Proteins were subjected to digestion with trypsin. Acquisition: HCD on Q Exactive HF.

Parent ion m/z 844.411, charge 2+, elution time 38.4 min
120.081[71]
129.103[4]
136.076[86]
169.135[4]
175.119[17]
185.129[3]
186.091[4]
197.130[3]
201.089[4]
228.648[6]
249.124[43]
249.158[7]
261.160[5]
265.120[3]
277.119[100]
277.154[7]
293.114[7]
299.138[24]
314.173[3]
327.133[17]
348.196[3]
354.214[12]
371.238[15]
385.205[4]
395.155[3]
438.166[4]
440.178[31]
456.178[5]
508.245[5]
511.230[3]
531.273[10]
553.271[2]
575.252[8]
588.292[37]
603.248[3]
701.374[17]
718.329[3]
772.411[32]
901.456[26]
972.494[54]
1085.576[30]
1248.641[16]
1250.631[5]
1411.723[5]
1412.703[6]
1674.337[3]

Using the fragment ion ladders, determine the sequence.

With a charge of 2+, the precursor at m/z 844.411 amounts to 1686.807 Da as a neutral molecule.

y series, read from the C-terminus, beginning at water plus a proton (19.018):
y1 175.119: +156.101 = R
y3 371.238: +196.119 = a mass that would fit P + V
y4 531.273: +160.035 = C(+57.02)
y5 588.292: +57.019 = G
y6 701.374: +113.082 = L/I
y7 772.411: +71.037 = A
y8 901.456: +129.045 = E
y9 972.494: +71.038 = A
y10 1085.576: +113.082 = L/I
y11 1248.641: +163.065 = Y
y12 1411.723: +163.082 = Y
Taking the last y ion from MH+ leaves 276.09 = a mass that would fit E + F, or E + M(+15.99)

b series | from N-terminus | start H+ (1.007):
b2 277.119: +276.112 = a mass that would fit E + F
b3 440.178: +163.059 = Y
b4 603.248: +163.070 = Y

These steps get as far as (276.112 Da)YYLAEALGC(+57.02)(196.119 Da)R, leaving the gaps open. L = Leu or Ile.

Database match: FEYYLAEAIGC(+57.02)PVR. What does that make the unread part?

FE weighs 276.111, for the gap of 276.112.
PV weighs 196.121, for the gap of 196.119.
Its calculated mass is 1686.808 Da, and the precursor gives 1686.807.

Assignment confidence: firm
Fragment assignments: 175.119 [y1 +R], 371.238 [y3 +PV], 531.273 [y4 +C(+57.02)], 588.292 [y5 +G], 701.374 [y6 +I], 772.411 [y7 +A], 901.456 [y8 +E], 972.494 [y9 +A], 1085.576 [y10 +L], 1248.641 [y11 +Y], 1411.723 [y12 +Y], 277.119 [b2 +FE], 440.178 [b3 +Y], 603.248 [b4 +Y], 354.214 [y3-NH3], 249.124 [a2], 575.252 [a4], 169.135 [int(PV-CO)], 185.129 [int(LA)], 197.130 [int(PV)], 201.089 [int(AE)], 249.158 [int(YL-CO)], 265.120 [int(EY-CO)], 277.154 [int(YL)], 293.114 [int(EY)], 299.138 [int(YY-CO)], 314.173 [int(LAE)], 327.133 [int(YY)], 438.166 [int(EYY-H2O)], 456.178 [int(EYY)], 120.081 [imm. F], 136.076 [imm. Y]